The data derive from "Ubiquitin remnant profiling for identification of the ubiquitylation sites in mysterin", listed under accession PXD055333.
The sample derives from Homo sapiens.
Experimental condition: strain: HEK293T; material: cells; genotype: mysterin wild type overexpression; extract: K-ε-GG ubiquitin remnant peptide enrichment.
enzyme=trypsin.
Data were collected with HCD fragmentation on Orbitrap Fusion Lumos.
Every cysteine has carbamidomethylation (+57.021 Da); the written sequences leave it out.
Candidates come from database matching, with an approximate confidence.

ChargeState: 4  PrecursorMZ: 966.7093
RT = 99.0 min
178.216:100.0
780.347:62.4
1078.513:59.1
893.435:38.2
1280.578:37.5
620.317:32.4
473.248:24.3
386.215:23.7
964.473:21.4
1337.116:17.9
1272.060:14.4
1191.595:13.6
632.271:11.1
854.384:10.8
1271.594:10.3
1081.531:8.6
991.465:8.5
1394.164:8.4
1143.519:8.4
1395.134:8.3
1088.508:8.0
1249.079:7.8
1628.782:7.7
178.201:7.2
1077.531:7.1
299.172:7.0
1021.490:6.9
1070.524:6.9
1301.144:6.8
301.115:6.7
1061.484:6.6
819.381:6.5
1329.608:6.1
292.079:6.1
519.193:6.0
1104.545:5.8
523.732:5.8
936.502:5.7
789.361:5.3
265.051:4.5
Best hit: DGQAM(+15.99)LWDLNEGK(+114.04)HLYTLDGGDIINALCFSPNR
Confidence: 90%
Mods: oxidation on M5 and a diglycine remnant of ubiquitin on K13 | Elemental formula: C167H255N47O55S2 | Calculated monoisotopic mass: 3862.8043 Da | Precursor error: +1.0 ppm | Matched intensity: 60% | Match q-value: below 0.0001 | Protein's organism: Homo sapiens | Order not fixed by the main ion series: D1-Q3, A4-M5, W7-D22, P31-R33
Fragment matches:
| m/z | ion |
|---|---|
| 299.172 | INA internal |
| 301.115 | b3 |
| 386.215 | y3 |
| 473.248 | y4 |
| 519.193 | b5 |
| 620.317 | y5 |
| 632.271 | b6 |
| 780.347 | y6 |
| 854.384 | b14-H2O^2 |
| 893.435 | y7 |
| 964.473 | y8 |
| 1061.484 | y9-NH3 |
| 1078.513 | y9 |
| 1191.595 | y10 |
| 1272.060 | b22-NH3^2 |
| 1280.578 | b22^2 |
| 1337.116 | b23^2 |